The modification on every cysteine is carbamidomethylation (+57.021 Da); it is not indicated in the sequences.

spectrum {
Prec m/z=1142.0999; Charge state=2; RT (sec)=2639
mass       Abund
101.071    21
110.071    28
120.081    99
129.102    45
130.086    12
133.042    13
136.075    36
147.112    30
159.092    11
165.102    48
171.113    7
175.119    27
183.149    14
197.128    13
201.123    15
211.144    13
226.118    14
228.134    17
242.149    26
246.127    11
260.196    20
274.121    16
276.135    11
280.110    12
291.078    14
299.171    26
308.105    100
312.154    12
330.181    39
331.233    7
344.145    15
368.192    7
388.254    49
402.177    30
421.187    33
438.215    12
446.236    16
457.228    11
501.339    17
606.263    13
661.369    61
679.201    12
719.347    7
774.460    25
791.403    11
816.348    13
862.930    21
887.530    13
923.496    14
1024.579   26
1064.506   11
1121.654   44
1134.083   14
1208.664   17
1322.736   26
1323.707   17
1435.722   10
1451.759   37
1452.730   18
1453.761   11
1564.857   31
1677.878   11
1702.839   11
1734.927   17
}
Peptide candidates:
* FCLQGLLENSPHLICIGALK 99%
Calculated mass: 2282.1915 Da; Explained intensity: 65%; From protein: DNA repair and recombination protein RAD54B (RAD54B, Q9Y620); Species: Homo sapiens; Measured neutral mass: 2282.185 Da; Residues whose order the peaks leave open: F1-C2
Fragment matches:
101.071: immonium Q
110.071: immonium H
120.081: immonium F
129.102: y1-H2O
130.086: y1-NH3
133.042: immonium C(cam)
147.112: y1
171.113: internal GL
242.149: internal LQ
246.127: internal CL-CO
260.196: y2
274.121: internal CL
280.110: a2
299.171: internal LQG
308.105: b2
331.233: y3
388.254: y4
402.177: internal CLQ
421.187: b3
501.339: y5
606.263: b5
661.369: y6
719.347: b6
774.460: y7
887.530: y8
923.496: y17-NH3^2
1024.579: y9
1121.654: y10
1208.664: y11
1322.736: y12
1451.759: y13
1564.857: y14
1734.927: y16

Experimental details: Sample species: Homo sapiens. Sample details: run type: fraction series; strain: HCCLM3; material: cells; health: hepatocellular carcinoma; method: Q Exactive, data-dependent LC-MS/MS. The data were collected using HCD fragmentation.